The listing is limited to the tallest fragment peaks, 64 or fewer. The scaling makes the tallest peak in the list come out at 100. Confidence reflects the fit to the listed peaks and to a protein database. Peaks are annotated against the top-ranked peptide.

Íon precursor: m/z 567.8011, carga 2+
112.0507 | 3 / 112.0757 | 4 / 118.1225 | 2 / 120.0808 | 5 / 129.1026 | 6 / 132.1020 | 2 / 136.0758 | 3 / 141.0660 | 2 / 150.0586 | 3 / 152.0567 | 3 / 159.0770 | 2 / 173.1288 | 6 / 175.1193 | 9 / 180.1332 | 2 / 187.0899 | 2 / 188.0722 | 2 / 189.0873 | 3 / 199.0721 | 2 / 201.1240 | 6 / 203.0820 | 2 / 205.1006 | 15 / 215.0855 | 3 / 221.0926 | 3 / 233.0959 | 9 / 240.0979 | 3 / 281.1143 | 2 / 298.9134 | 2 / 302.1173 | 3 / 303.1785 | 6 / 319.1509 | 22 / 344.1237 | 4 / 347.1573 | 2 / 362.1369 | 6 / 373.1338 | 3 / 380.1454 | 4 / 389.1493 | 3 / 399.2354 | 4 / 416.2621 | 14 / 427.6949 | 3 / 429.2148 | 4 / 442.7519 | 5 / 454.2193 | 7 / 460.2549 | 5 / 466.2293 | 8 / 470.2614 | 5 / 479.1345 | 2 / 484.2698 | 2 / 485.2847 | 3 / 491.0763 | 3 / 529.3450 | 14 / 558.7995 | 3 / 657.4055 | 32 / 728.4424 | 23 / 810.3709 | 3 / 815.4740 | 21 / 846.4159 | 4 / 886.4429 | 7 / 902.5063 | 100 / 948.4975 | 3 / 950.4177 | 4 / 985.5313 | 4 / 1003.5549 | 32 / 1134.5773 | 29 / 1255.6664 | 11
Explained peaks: 175.1193 is y1 +R; 303.1785 is y2 +Q; 416.2621 is y3 +I; 529.3450 is y4 +I; 657.4055 is y5 +Q; 728.4424 is y6 +A; 815.4740 is y7 +S; 902.5063 is y8 +S; 1003.5549 is y9 +T; 233.0959 is b2 +MT; 399.2354 is y3-NH3; 442.7519 is y8-H2O++; 215.0855 is b2-H2O; 302.1173 is b3-H2O; 389.1493 is b4-H2O; 205.1006 is a2; 558.7995 is precursor-H2O++; 141.0660 is SA-H2O internal; 159.0770 is SA internal; 189.0873 is TS internal; 347.1573 is TSSA internal
Top hit: MTSSAQIIQR [99%]
Mods: none
Theoretical neutral mass: 1133.5863 Da
Precursor mass error: +1.2 ppm
Observed mass: 1133.588 Da

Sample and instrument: Sampled organism(s): Homo sapiens. Conditions of this sample: material: primary tumor tissue (colon); clinical group: colorectal adenocarcinoma; extract: HLA class I peptides (W6/32 immunoprecipitation). The workflow contained no protease digestion step. The experiment used Orbitrap Ascend as its mass spectrometer.